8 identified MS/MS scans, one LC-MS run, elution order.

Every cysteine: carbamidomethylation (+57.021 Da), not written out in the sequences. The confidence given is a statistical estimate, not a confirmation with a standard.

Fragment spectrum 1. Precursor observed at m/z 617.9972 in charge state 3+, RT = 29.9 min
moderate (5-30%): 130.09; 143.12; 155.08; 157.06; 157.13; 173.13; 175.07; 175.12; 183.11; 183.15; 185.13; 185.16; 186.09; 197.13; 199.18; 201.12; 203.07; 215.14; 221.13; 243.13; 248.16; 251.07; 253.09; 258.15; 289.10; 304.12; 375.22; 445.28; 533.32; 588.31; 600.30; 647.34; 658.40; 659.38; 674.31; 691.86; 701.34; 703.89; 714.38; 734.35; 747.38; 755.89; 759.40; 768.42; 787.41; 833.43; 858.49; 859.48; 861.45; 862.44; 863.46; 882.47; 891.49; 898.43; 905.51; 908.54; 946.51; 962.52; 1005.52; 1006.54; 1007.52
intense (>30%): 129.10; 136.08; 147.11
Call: SDLEEQQLHLNVGLQK selected as M+1
Chance of being right: 90%
Explained intensity: 28%; Precursor neutral mass: 1850.970 Da (M+1 peak)
Matched peaks:
- 147.11: y1
- 445.28: y4
- 908.54: y8
- 703.89: y12++
- 768.42: y13++
- 882.47: y15++
- 203.07: b2
- 129.10: y1-H2O
- 130.09: y1-NH3
- 258.15: y2-NH3
- 759.40: y13-H2O++
- 175.07: a2

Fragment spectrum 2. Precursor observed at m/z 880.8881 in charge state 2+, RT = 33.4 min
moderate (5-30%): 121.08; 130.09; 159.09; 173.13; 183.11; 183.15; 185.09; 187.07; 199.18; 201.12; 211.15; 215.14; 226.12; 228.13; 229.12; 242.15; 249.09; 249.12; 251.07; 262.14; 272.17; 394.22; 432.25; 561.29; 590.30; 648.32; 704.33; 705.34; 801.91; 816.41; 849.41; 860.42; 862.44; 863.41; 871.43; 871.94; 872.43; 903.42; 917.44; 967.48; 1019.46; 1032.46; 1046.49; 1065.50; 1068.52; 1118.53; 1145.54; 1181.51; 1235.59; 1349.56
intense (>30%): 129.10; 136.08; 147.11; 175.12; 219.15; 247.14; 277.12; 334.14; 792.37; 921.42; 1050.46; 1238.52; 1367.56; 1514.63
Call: FVFEGMEESGSEGLDK
Chance of being right: 99%
Explained intensity: 62%; Precursor neutral mass: 1759.762 Da
Matched peaks:
- 147.11: y1
- 262.14: y2
- 432.25: y4
- 561.29: y5
- 648.32: y6
- 705.34: y7
- 792.37: y8
- 921.42: y9
- 1050.46: y10
- 1181.51: y11
- 1238.52: y12
- 1367.56: y13
- 1514.63: y14
- 247.14: b2
- 394.22: b3
- 129.10: y1-H2O
- 130.09: y1-NH3
- 1349.56: y13-H2O
- 219.15: a2
- 187.07: EG internal
- 201.12: LD-CO internal
- 229.12: LD internal
- 249.12: FE-CO internal
- 277.12: FE internal
- 334.14: FEG internal

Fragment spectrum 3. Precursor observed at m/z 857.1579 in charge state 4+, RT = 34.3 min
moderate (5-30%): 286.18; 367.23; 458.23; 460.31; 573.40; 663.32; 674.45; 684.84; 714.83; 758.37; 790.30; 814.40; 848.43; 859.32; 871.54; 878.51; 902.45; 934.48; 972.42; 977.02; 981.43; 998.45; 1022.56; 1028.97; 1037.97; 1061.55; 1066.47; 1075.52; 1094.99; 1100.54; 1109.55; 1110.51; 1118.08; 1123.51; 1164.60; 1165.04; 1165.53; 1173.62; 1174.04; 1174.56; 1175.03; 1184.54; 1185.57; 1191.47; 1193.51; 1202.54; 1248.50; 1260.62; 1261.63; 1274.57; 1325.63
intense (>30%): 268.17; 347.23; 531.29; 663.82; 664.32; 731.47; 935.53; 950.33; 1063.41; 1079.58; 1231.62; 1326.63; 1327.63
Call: KEAEGCDCLQGFQLTHSLGGGTGSGM(ox)GTLLISK
Chance of being right: 99%
Explained intensity: 50%; Precursor neutral mass: 3424.602 Da
Matched peaks:
- 347.23: y3
- 460.31: y4
- 573.40: y5
- 674.45: y6
- 731.47: y7
- 878.51: y8
- 935.53: y9
- 1022.56: y10
- 1079.58: y11
- 1118.08: y23++
- 458.23: b4
- 790.30: b7
- 950.33: b8
- 1063.41: b9
- 1191.47: b10
- 1248.50: b11
- 981.43: b17++
- 1037.97: b18++
- 1066.47: b19++
- 1094.99: b20++
- 1123.51: b21++
- 1174.04: b22++
- 1202.54: b23++
- 1274.57: b25++
- 1061.55: y11-H2O
- 531.29: y11-H2O++
- 1109.55: y23-NH3++
- 972.42: b17-H2O++
- 1028.97: b18-H2O++
- 1165.04: b22-H2O++
- 1165.53: b22-NH3++
- 1193.51: b23-H2O++

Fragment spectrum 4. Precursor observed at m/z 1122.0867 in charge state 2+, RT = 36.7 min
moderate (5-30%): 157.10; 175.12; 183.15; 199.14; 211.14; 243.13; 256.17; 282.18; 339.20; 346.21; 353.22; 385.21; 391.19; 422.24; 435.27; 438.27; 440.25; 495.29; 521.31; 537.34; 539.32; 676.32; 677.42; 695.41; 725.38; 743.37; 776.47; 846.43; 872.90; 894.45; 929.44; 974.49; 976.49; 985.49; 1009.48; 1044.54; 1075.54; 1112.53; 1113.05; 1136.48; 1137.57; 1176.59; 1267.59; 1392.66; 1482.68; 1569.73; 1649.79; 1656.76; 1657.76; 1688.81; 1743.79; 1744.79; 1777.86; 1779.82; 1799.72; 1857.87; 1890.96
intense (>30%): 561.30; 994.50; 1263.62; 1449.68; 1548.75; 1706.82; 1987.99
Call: GVVPLAGTVGESTTQGLDGLSER
Chance of being right: 90%
Explained intensity: 69%; Precursor neutral mass: 2242.159 Da
Matched peaks:
- 175.12: y1
- 391.19: y3
- 561.30: y5
- 676.32: y6
- 846.43: y8
- 974.49: y9
- 1075.54: y10
- 1176.59: y11
- 1263.62: y12
- 1392.66: y13
- 1449.68: y14
- 1548.75: y15
- 1649.79: y16
- 1706.82: y17
- 1777.86: y18
- 1987.99: y20
- 994.50: y20++
- 157.10: b2
- 256.17: b3
- 353.22: b4
- 537.34: b6
- 695.41: b8
- 1688.81: y17-H2O
- 985.49: y20-H2O++
- 776.47: b9-H2O
- 183.15: PL-CO internal
- 199.14: VV internal
- 211.14: PL internal
- 282.18: PLA internal
- 339.20: PLAG internal
- 440.25: PLAGT internal

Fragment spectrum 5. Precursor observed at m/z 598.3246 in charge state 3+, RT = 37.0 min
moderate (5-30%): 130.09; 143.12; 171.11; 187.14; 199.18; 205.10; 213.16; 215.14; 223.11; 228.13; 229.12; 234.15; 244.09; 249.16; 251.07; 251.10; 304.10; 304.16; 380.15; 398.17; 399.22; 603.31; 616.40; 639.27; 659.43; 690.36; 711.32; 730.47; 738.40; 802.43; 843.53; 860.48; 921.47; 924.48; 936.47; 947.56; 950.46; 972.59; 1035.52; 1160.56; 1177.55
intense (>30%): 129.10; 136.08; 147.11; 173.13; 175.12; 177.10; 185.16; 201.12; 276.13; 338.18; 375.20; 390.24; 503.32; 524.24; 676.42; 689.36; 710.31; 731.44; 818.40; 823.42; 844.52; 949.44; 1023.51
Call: KVFAQDEMIDIIGVSK
Chance of being right: 99%
Explained intensity: 29%; Precursor neutral mass: 1791.952 Da
Matched peaks:
- 147.11: y1
- 234.15: y2
- 390.24: y4
- 503.32: y5
- 616.40: y6
- 731.44: y7
- 844.52: y8
- 689.36: b6
- 818.40: b7
- 949.44: b8
- 1177.55: b10
- 129.10: y1-H2O
- 130.09: y1-NH3
- 399.22: DIIG internal
Further peaks fit a co-eluting peptide: FQVIDQQATSLHSLIADGEYR (4+, m/z 598.55): y1 175.12, b2 276.13, y2 338.18, b3 375.20, y4 524.24, b5 603.31, y6 710.31, y9 1023.51

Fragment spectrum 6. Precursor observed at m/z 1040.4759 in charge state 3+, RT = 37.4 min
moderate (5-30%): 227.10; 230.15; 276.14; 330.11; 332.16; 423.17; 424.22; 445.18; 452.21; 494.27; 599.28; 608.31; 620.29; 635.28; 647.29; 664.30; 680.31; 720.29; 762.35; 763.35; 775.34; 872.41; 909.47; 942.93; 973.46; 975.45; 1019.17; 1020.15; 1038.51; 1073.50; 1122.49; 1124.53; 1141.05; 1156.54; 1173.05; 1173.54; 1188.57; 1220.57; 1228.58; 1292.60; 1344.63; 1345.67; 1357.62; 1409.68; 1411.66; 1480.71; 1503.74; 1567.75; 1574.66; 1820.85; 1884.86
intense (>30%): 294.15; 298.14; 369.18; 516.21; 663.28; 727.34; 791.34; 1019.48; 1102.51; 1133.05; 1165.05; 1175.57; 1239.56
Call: APEAM(ox)FQPSFLGMESAGIHETTYNSIM(ox)K
Chance of being right: 99%
Explained intensity: 75%; Precursor neutral mass: 3118.406 Da
Matched peaks:
- 294.15: y2
- 608.31: y5
- 872.41: y7
- 973.46: y8
- 1102.51: y9
- 1239.56: y10
- 620.29: y10++
- 1409.68: y12
- 1480.71: y13
- 1567.75: y14
- 1884.86: y17
- 942.93: y17++
- 1165.05: y21++
- 1411.66: y25++
- 298.14: b3
- 369.18: b4
- 516.21: b5
- 663.28: b6
- 791.34: b7
- 1122.49: b10
- 1292.60: b12
- 230.15: y2-CH4SO
- 276.14: y2-H2O
- 909.47: y8-CH4SO
- 1038.51: y9-CH4SO
- 1175.57: y10-CH4SO
- 1345.67: y12-CH4SO
- 1503.74: y14-CH4SO
- 1820.85: y17-CH4SO
- 1133.05: y21-CH4SO++
- 1156.54: y21-NH3++
- 1220.57: y22-NH3++
- 452.21: b5-CH4SO
- 599.28: b6-CH4SO
- 727.34: b7-CH4SO
- 635.28: a6
- 763.35: a7
- 227.10: PE internal
- 332.16: PSF internal
- 423.17: M(ox)FQ internal
- 445.18: PEAM(ox) internal

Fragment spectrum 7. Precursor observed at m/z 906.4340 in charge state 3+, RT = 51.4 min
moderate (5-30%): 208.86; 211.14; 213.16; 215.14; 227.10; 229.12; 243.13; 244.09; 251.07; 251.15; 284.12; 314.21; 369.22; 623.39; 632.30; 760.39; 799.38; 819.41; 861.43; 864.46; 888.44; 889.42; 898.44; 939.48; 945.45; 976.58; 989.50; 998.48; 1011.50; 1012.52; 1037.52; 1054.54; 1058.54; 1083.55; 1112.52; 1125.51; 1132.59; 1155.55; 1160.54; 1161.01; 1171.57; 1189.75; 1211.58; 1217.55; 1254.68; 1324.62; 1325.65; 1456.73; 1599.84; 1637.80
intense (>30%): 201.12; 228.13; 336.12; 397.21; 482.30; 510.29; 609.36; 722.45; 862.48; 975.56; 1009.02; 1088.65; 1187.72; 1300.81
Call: DGYIPSNYVAPELSVNAQDWFFGK
Chance of being right: 90%
Explained intensity: 11%; Precursor neutral mass: 2716.280 Da
Matched peaks:
- 799.38: y6
- 998.48: y8
- 1112.52: y9
- 1211.58: y10
- 1637.80: y14
- 819.41: y14++
- 336.12: b3
- 1160.54: b11-NH3

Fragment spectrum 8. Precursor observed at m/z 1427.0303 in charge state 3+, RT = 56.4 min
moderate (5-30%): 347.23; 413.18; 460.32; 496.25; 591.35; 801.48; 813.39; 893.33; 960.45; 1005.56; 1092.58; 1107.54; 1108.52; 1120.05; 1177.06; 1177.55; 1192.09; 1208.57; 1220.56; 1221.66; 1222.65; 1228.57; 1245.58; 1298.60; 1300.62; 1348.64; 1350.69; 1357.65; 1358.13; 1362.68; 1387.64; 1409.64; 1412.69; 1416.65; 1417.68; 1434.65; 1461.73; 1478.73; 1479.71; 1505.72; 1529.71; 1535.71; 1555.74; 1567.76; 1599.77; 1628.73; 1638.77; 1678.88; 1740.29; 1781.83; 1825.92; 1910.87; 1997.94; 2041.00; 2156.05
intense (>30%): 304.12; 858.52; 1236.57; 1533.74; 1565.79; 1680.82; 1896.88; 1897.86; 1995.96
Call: (pyro)-QLDRPGYFFEPTVFTDVKDNTFLSQEESFGPIMIISK
Chance of being right: 99%
Explained intensity: 65%; Precursor neutral mass: 4278.069 Da
Matched peaks:
- 347.23: y3
- 460.32: y4
- 591.35: y5
- 801.48: y7
- 858.52: y8
- 1221.66: y11
- 1350.69: y12
- 1478.73: y13
- 1565.79: y14
- 1678.88: y15
- 1825.92: y16
- 2041.00: y18
- 2156.05: y19
- 1192.09: y21++
- 496.25: b4
- 813.39: b7
- 960.45: b8
- 1107.54: b9
- 1236.57: b10
- 1434.65: b12
- 1533.74: b13
- 1680.82: b14
- 1781.83: b15
- 1896.88: b16
- 1995.96: b17
- 1120.05: b19++
- 1177.06: b20++
- 1357.65: b23++
- 1529.71: b26++
- 1461.73: y13-NH3
- 1416.65: b12-H2O
- 1348.64: b23-H2O++
- 1628.73: b28-H2O++
- 1208.57: a10

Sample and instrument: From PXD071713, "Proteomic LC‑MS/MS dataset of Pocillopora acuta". The sample comes from Pocillopora acuta. Conditions of this sample: material: whole larvae (pool of 10); time: stage 4 settler. Proteins were proteolysed with trypsin. Spectra were acquired by HCD fragmentation; the instrument was Q Exactive HF.